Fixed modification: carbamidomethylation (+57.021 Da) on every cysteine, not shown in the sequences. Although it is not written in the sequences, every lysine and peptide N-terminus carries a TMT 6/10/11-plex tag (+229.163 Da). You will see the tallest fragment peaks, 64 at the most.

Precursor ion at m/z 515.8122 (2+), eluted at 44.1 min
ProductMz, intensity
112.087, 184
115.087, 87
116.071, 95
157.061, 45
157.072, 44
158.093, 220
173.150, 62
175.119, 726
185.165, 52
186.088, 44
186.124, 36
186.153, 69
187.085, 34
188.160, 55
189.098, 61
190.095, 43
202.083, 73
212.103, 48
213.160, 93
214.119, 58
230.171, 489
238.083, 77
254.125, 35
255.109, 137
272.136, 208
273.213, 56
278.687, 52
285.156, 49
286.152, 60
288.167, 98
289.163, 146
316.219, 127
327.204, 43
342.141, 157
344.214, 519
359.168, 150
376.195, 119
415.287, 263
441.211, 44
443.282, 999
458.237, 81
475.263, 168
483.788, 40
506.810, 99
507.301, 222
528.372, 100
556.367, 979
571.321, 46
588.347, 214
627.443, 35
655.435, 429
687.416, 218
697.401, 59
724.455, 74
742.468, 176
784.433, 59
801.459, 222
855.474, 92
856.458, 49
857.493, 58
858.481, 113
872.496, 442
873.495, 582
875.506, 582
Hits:
1) NVIVSNR, 0.99
Modified residues: only the fixed ones
Source protein: Large ribosomal subunit protein uL10 (RPP0, P05317)
Position in protein: 98-104
Assignments:
443.282	b2
556.367	b3
175.119	y1
344.214	b1
230.171	cleaved tag
655.435	b4
415.287	a2
507.301	parent-NH3 2+
158.093	y1-NH3
687.416	y6
588.347	y5
272.136	y2-NH3
112.087	Imm-R-NH3
742.468	b5
475.263	y4
359.168	y3-NH3
289.163	y2
316.219	a1
376.195	y3
528.372	a3
506.810	parent-H2O 2+
213.160	int. VI
458.237	y4-NH3
724.455	b5-H2O
202.083	int. SN
185.165	int. VI-CO
571.321	y5-NH3
627.443	a4

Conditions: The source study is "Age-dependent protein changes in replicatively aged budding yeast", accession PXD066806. Biological source: Saccharomyces cerevisiae. Protease for the digest: trypsin. Tandem mass spectra were obtained on Q Exactive.